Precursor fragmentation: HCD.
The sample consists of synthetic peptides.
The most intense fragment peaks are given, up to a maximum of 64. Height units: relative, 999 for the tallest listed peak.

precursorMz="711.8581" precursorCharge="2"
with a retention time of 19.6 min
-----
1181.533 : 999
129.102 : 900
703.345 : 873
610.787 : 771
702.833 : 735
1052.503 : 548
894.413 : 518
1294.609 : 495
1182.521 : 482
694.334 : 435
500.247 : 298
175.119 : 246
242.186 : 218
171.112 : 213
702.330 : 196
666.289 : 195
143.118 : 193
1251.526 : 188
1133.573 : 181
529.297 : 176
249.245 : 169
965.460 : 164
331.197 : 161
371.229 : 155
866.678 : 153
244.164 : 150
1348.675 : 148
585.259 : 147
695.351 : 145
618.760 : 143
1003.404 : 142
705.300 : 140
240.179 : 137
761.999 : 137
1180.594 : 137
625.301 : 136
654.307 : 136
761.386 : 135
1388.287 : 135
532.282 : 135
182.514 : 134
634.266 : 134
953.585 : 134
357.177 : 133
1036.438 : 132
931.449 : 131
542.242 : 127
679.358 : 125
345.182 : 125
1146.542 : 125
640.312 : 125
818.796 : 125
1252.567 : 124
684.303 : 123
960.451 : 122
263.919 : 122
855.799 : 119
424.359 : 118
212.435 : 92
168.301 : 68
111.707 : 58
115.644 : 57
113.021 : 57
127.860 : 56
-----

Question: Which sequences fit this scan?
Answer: KLESASTSSLEDR
Reliability: 99%

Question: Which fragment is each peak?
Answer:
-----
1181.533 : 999 y11
129.102 : 900 ?
703.345 : 873 precursor-17^2+
610.787 : 771 ?
702.833 : 735 ?
1052.503 : 548 y10
894.413 : 518 y8
1294.609 : 495 y12
1182.521 : 482 ?
694.334 : 435 ?
500.247 : 298 ?
175.119 : 246 y1
242.186 : 218 b2
171.112 : 213 ?
702.330 : 196 ?
666.289 : 195 ?
143.118 : 193 ?
1251.526 : 188 ?
1133.573 : 181 b11
529.297 : 176 b5
249.245 : 169 ?
965.460 : 164 y9
331.197 : 161 ?
371.229 : 155 b3
866.678 : 153 ?
244.164 : 150 ?
1348.675 : 148 ?
585.259 : 147 ?
695.351 : 145 ?
618.760 : 143 ?
1003.404 : 142 ?
705.300 : 140 ?
240.179 : 137 ?
761.999 : 137 ?
1180.594 : 137 ?
625.301 : 136 ?
654.307 : 136 ?
761.386 : 135 ?
1388.287 : 135 ?
532.282 : 135 y4
182.514 : 134 ?
634.266 : 134 ?
953.585 : 134 ?
357.177 : 133 ?
1036.438 : 132 ?
931.449 : 131 ?
542.242 : 127 ?
679.358 : 125 ?
345.182 : 125 ?
1146.542 : 125 ?
640.312 : 125 ?
818.796 : 125 ?
1252.567 : 124 ?
684.303 : 123 ?
960.451 : 122 ?
263.919 : 122 ?
855.799 : 119 ?
424.359 : 118 ?
212.435 : 92 ?
168.301 : 68 ?
111.707 : 58 ?
115.644 : 57 ?
113.021 : 57 ?
127.860 : 56 ?
-----

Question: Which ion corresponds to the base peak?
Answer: The identity of the m/z 1181.533 peak is y11: the last 11 residues (ESASTSSLEDR), charge 1+.